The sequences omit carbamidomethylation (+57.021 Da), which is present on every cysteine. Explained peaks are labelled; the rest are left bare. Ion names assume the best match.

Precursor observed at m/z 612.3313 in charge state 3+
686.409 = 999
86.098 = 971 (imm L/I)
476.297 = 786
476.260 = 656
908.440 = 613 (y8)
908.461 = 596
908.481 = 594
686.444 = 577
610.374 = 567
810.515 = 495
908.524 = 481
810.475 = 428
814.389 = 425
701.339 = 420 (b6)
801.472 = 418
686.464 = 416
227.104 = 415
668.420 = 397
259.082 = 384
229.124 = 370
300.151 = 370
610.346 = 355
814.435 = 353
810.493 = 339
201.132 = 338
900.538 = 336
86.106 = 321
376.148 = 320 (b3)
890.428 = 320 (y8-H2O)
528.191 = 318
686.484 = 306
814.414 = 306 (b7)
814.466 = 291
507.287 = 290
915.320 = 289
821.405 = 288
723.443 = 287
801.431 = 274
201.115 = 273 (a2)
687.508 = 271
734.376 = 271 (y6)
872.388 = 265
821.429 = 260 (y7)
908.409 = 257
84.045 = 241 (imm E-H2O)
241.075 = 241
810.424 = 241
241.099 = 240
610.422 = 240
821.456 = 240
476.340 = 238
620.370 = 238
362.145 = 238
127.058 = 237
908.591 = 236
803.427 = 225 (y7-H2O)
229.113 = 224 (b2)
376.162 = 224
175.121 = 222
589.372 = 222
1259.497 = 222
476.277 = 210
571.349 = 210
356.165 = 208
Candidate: IDM(ox)VPELLSSNLCSLK, 0.90
Chemical formula: C78H135N19O27S2 | Bond coverage: 7 of 15 | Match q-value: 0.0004 | Measured neutral mass: 1833.972 Da | Order not shown by the fragments: I1-D2, V4-E6, N11-K16

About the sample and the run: HEK293T lysate in PTS buffer, TrypN digestion, SDB StageTip desalting; SCX HPLC (BioIEX) KCl gradient at pH 2.6, 1-min fractions; C18 nanoLC-MS/MS on Orbitrap Fusion Lumos, HCD top10. Sample details: run type: fraction series; organism: Homo sapiens; strain: HEK293T; material: cells; extract: TrypN digest, SCX salt gradient fractionation; fraction: SCX fraction 16. The proteins had been digested by trypsin. Instrument for these spectra: Orbitrap Fusion Lumos.